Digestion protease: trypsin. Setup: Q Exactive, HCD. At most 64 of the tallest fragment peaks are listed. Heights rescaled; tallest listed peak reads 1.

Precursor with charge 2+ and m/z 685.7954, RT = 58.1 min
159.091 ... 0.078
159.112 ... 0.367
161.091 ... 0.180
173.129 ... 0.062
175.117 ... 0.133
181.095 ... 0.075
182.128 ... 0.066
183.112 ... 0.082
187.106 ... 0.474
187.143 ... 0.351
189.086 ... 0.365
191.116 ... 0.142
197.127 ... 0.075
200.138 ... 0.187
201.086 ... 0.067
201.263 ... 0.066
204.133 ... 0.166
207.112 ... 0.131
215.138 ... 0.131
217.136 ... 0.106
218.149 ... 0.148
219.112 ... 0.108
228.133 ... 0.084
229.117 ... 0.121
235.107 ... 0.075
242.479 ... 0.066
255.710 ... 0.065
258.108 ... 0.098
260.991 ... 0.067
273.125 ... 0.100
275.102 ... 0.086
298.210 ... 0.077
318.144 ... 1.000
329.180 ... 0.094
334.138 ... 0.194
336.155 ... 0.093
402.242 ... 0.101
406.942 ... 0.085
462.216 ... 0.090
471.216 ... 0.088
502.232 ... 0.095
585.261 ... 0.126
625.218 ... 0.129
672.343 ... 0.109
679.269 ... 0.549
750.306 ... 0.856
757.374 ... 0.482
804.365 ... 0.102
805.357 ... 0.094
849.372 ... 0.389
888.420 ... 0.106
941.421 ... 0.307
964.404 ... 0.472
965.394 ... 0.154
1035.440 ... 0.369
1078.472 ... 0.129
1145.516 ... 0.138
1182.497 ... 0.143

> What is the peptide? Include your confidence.
TSFADVAGC[+57.0215]DEAK (confident)

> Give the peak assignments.
| m/z | ion |
|---|---|
| 318.144 | b3-H2O |
| 750.306 | y7 |
| 679.269 | y6 |
| 964.404 | y9 |
| 849.372 | y8 |
| 1035.440 | y10 |
| 189.086 | b2 |
| 334.138 | int. FAD |
| 200.138 | y2-H2O |
| 161.091 | a2 |
| 218.149 | y2 |
| 1182.497 | y11 |
| 191.116 | int. FA-CO |
| 207.112 | int. SF-CO |
| 219.112 | int. FA |
| 329.180 | y3-H2O |
| 336.155 | b3 |
| 462.216 | y4 |
| 228.133 | int. VAG |
| 235.107 | int. SF |
| 201.086 | int. EA |

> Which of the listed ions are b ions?
b2 and b3.

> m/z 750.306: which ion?
What appears at m/z 750.306 is y7, namely the last 7 residues (AGCDEAK), charge 1+.

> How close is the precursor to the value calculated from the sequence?
Calc. m/z 685.7983, error -4.2 ppm.